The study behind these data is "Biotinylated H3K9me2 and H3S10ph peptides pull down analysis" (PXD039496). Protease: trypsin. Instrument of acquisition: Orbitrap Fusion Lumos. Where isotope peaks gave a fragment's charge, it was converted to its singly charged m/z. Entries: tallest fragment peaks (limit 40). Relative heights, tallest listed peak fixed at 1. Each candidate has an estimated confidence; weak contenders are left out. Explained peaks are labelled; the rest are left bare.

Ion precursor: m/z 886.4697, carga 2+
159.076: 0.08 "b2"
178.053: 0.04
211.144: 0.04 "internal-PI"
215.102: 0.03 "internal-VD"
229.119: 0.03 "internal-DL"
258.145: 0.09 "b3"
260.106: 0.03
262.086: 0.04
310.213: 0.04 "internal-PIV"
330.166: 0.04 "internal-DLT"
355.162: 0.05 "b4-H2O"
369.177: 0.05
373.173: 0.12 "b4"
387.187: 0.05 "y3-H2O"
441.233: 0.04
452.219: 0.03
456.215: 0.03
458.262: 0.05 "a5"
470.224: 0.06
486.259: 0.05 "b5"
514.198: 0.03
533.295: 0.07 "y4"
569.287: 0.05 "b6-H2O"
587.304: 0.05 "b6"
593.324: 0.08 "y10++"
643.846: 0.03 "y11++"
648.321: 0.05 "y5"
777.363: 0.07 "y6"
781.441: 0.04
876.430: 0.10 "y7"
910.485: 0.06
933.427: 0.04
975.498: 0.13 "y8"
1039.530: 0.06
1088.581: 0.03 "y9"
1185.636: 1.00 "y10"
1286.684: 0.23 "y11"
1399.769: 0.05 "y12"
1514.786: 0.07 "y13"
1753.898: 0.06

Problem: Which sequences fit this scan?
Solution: SAVDLTPIVVEDKEEK (prob. 0.99)